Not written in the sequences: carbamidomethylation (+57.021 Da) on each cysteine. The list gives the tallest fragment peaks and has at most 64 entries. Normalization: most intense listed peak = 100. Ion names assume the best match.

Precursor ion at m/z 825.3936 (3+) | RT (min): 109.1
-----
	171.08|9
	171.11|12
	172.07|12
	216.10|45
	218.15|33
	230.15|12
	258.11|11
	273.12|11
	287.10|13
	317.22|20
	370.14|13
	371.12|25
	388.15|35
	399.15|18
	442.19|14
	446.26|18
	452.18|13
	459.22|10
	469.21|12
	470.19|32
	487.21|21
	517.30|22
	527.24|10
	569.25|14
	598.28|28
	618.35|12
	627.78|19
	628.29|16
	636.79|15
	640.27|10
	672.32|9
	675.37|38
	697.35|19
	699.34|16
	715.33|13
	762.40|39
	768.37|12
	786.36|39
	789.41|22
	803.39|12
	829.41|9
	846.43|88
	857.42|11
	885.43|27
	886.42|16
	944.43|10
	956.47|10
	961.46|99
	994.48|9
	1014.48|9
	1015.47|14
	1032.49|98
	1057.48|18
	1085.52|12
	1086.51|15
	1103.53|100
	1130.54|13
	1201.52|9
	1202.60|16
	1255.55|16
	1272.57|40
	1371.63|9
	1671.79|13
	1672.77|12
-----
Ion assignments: int(AV) at 171.11 | int(NG) at 172.07 | b(2) at 216.10 | y(2) at 218.15 | int(TK) at 230.15 | int(GEA) at 258.11 | b(3) at 273.12 | int(NGD) at 287.10 | y(3) at 317.22 | b(4)-H2O at 370.14 | b(4)-NH3 at 371.12 | b(4) at 388.15 | int(PDGE) at 399.15 | y(4) at 446.26 | b(5)-H2O at 469.21 | b(5)-NH3 at 470.19 | b(5) at 487.21 | y(5) at 517.30 | int(PDGEAV) at 569.25 | y(6) at 618.35 | b(13)-H2O 2+ at 627.78 | b(13) 2+ at 636.79 | y(7) at 675.37 | b(8)-NH3 at 786.36 | y(8) at 789.41 | b(8) at 803.39 | y(9)-NH3 at 829.41 | y(9) at 846.43 | y(10)-NH3 at 944.43 | y(10) at 961.46 | y(21) 2+ at 994.48 | y(11)-H2O at 1014.48 | b(10) at 1015.47 | y(11) at 1032.49 | y(12)-H2O at 1085.52 | y(12)-NH3 at 1086.51 | y(12) at 1103.53 | b(12) at 1201.52 | y(13) at 1202.60 | b(13)-NH3 at 1255.55 | b(13) at 1272.57 | b(14) at 1371.63 | y(18) at 1671.79
Shortlist:
  TNGDVSTKPDGEAVAADGNGTAEVAK 0.99
Precursor error: +0.9 ppm
From protein: MARCKS-related protein 1-A (marcksl1a, Q6PD99)
Protein positions: 31-56
Order not shown by the fragments: T1-N2, S6-K8, P9-D10, G11-E12, A25-K26

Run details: The specimen is from Danio rerio. Protein digestion was performed with trypsin. The mass spectrometer used for acquisition was Q Exactive.